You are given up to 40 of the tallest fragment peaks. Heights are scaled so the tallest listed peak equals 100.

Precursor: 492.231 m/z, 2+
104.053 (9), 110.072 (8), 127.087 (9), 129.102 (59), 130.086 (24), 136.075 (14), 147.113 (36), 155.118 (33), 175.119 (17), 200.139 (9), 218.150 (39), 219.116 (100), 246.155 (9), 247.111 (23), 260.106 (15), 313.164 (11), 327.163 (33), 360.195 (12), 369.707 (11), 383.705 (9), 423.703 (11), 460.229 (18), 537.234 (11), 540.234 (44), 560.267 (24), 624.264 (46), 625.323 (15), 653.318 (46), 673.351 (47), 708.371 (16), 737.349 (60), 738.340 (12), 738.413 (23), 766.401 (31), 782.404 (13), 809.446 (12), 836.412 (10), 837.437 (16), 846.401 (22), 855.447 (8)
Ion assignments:
mz,ion
147.11,y1
537.23,y4
624.26,y5
737.35,y6
836.41,y7
247.11,b2
360.20,b3
129.10,y1-H2O
130.09,y1-NH3
560.27,y5-CH4SO
673.35,y6-CH4SO
219.12,a2
460.23,precursor-CH4SO++
104.05,imm(M)
First choice: M(+15.99)VLSNM(+15.99)EK
How sure: 99%
Formula: C39H70N10O15S2; Intensity explained: 50%; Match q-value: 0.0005; Source protein: Inositol monophosphatase 1 (IMPA1, P29218); Species: Homo sapiens; Neutral mass: 982.447 Da; Residues the ladder does not order: N5-E7

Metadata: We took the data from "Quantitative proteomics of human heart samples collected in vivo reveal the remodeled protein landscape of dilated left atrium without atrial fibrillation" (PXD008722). The material is from Homo sapiens. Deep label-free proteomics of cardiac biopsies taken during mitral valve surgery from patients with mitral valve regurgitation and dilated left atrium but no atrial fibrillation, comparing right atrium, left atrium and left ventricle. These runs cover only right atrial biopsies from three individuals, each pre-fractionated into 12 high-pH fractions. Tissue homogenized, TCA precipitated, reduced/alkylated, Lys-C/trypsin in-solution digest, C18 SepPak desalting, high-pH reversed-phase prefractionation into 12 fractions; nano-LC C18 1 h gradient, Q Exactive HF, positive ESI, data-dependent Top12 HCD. Recorded for this sample: material: right atrium biopsy; clinical group: mitral valve regurgitation; fraction: 7. Protein digestion was performed with trypsin. Tandem mass spectra were obtained by HCD.